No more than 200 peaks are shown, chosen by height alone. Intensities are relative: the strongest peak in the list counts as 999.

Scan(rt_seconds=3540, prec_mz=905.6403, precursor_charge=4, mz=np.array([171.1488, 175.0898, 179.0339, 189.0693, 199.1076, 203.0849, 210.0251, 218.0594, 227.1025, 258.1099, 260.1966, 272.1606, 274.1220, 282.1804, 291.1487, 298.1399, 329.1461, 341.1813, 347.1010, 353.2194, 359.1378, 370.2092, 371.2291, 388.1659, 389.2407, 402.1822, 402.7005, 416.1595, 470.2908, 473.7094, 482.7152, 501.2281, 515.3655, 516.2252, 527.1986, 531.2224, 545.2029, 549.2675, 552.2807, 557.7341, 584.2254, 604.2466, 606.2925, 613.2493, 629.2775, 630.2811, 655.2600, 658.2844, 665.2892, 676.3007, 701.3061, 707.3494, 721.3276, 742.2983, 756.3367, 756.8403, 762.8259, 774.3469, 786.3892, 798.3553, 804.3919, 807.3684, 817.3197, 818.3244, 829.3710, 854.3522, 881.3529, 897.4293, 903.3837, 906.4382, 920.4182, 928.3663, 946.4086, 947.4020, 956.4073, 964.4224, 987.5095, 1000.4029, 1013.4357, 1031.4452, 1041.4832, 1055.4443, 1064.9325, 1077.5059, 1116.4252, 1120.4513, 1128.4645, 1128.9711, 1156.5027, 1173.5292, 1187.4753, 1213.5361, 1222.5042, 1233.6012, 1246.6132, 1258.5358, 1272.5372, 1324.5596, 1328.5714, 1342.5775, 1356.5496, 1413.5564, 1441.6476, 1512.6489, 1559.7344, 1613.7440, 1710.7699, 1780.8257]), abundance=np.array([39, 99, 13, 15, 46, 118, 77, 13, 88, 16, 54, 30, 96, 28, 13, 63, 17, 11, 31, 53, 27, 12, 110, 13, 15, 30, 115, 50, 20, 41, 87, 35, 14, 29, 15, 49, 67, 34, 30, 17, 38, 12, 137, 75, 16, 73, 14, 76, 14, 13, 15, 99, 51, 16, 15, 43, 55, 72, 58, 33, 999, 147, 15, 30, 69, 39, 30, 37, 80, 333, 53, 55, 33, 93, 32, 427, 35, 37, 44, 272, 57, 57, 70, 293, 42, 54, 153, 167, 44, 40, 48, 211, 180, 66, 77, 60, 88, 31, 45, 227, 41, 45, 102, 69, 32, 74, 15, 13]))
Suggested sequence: AMAQEKDEQPEAGGC(+57.02)THASEQMGVLC(+57.02)PTGC(+57.02)ELK
Confidence: high, 90%
Calculated mass: 3618.5517 Da
Intensity explained: 60%
Protein: Fibrinogen beta chain (LOC106578170, A0A1S3NAJ7)
Observed mass: 3618.532 Da
Peak labels: {"260.20": "y2", "389.24": "y3", "549.27": "y4", "606.29": "y5", "707.35": "y6", "804.39": "y7", "402.70": "y7^2", "964.42": "y8", "482.72": "y8^2", "1077.51": "y9", "1233.60": "y11", "203.08": "b2", "274.12": "b3", "402.18": "b4", "531.22": "b5", "774.35": "b7", "903.38": "b8", "1031.45": "b9", "516.23": "b9^2", "629.28": "b11^2", "1328.57": "b12", "956.41": "b18^2", "1128.46": "b21^2", "1222.50": "b23^2", "371.23": "y3-18", "786.39": "y7-18", "946.41": "y8-18", "947.40": "y8-17", "473.71": "y8-18^2", "756.34": "b7-18", "1013.44": "b9-18", "1055.44": "b20-18^2", "175.09": "a2", "189.07": "MG internal", "199.11": "PT internal", "218.06": "GC(+57.02) internal", "227.10": "PE internal", "258.11": "QE internal", "298.14": "PEA internal", "329.15": "AQE internal", "347.10": "GC(+57.02)E internal", "359.14": "C(+57.02)PT internal", "416.16": "C(+57.02)PTG internal", "501.23": "QEKD internal", "545.20": "PTGC(+57.02)E internal", "658.28": "PTGC(+57.02)EL internal", "1128.97": "b21^2 M+1"}

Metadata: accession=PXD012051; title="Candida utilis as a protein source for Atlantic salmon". Sample from Salmo salar. Sample details: material: blood plasma. Protease for the digest: trypsin. The peptides were measured on Q Exactive.